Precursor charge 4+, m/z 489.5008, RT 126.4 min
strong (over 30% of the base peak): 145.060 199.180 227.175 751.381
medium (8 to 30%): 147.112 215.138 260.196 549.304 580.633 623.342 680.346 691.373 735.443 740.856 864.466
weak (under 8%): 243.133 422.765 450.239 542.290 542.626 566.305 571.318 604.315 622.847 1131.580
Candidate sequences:
- SGAN[+0.9840]GSVHIGDDSIRVELK	90%
Mods: deamidation on N4; Calculated monoisotopic mass: 1953.9756 Da; Matched intensity: 28%; Protein match: Polyhydroxyalkanoic acid system protein (PP_5010, Q88D18); Taxon: Pseudomonas putida; Observed mass: 1953.974 Da; Residues the ladder does not order: S1-G2, G5-V7, G10-D12, S13-E17
What each peak is: y1 = 147.11; y2 = 260.20; y7++ = 422.77; y10++ = 566.31; y11++ = 622.85; y12++ = 691.37; y15+++ = 542.29; y16+++ = 580.63; y17+++ = 604.32; b2 = 145.06; y15+++ iso1 = 542.63

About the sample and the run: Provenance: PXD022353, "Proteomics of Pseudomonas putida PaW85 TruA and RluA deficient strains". The sample comes from Pseudomonas putida KT2440. Experimental condition: strain: PaW85 (KT2440 isogenic); material: whole cells; genotype: rluA deletion; medium: M9 glucose + casamino acids; time: mid-log phase. The proteins underwent trypsin digestion. What were the spectra measured on? LTQ Orbitrap XL.